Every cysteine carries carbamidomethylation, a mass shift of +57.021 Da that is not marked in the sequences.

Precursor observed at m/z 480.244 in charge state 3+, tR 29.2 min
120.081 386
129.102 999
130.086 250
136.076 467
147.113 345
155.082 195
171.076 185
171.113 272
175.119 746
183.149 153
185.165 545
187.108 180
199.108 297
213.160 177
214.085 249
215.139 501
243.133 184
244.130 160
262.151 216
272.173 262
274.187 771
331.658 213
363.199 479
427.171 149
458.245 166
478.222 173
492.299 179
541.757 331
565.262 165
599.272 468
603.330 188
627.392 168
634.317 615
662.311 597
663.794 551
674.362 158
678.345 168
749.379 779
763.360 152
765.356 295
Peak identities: 274.187 -> y2, 175.119 -> y1, 634.317 -> y6, 120.081 -> imm. F, 765.356 -> y7, 603.330 -> b5, 458.245 -> b4-NH3, 674.362 -> b6
Hits: {"KFAQQAMGTSDVR": "90%"}
Chemical formula: C60H99N19O20S; Calculated mass: 1437.7034 Da; Backbone bonds with an ion: 5 of 12; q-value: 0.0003; Measured neutral mass: 1437.710 Da

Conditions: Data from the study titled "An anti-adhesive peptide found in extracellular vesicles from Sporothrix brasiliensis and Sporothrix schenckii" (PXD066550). Sample: Sporothrix sp. Extracellular vesicles were isolated from two sporotrichosis agents, Sporothrix brasiliensis and Sporothrix schenckii, grown on solid medium, and their protein cargo was characterised by label-free proteomics to find shared and species-specific components. Three biological replicates per species were run, mostly in technical duplicate. Digestion of the proteins employed trypsin. Precursors were fragmented using HCD; instrument: Orbitrap Exploris 480.